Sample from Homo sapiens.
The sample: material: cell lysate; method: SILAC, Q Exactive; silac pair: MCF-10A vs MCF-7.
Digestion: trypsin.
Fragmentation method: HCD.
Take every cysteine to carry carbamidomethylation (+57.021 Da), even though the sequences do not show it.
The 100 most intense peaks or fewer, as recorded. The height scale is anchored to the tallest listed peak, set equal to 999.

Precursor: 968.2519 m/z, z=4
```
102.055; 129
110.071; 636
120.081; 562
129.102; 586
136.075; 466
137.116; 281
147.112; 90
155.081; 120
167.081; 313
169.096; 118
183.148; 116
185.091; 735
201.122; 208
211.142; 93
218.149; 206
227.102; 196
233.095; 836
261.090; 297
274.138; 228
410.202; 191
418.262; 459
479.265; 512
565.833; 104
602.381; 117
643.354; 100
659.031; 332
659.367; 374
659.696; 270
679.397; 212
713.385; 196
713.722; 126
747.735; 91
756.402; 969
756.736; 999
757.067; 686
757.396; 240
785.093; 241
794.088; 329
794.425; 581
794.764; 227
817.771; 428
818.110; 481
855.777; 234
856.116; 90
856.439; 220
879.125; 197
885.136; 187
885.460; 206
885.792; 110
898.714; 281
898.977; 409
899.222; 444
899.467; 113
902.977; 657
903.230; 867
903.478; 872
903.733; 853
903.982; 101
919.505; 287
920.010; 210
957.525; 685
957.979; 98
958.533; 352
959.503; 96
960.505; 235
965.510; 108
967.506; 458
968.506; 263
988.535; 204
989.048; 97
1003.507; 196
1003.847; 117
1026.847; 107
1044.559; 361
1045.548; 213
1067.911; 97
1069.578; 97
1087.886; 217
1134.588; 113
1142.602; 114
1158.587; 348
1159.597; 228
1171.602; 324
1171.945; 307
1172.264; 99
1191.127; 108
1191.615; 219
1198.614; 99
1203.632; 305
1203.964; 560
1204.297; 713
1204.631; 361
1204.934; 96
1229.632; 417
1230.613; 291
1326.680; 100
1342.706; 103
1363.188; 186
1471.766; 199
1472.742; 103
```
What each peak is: 147.112 is y1 +K; 218.149 is y2 +A; 418.262 is y4 +SL; 602.381 is y6 +AI; 957.525 is y9 +PEE; 479.265 is y9²⁺; 1044.559 is y10 +S; 1158.587 is y11 +N; 1229.632 is y12 +A; 1342.706 is y13 +I; 1471.766 is y14 +E; 1203.632 is y33³⁺; 902.977 is y33⁴⁺; 261.090 is b2 +EM; 129.102 is y1-H2O; 201.122 is y2-NH3; 102.055 is a1; 233.095 is a2; 410.202 is int(PPTN); 110.071 is imm H; 120.081 is imm F; 136.075 is imm Y; 903.230 is y33⁴⁺ iso1; 903.478 is y33⁴⁺ iso2; 903.733 is y33⁴⁺ iso3; 958.533 is y9 iso1; 1159.597 is y11 iso1; 1203.964 is y33³⁺ iso1; 1204.297 is y33³⁺ iso2; 1204.631 is y33³⁺ iso3
Putative IDs: {"EMPPTNPIRLGLALNFSVFHYEIANSPEEAISLAK as its M+1 isotope": "85%"}
Theoretical neutral mass: 3867.9869 Da
Matched intensity: 44%
From protein: 14-3-3 protein sigma (SFN, P31947)
Residues: 161-195
Taxon: Homo sapiens
Order not fixed by the main ion series: E1-M2, P3-Y21, P27-E29, A30-I31, S32-L33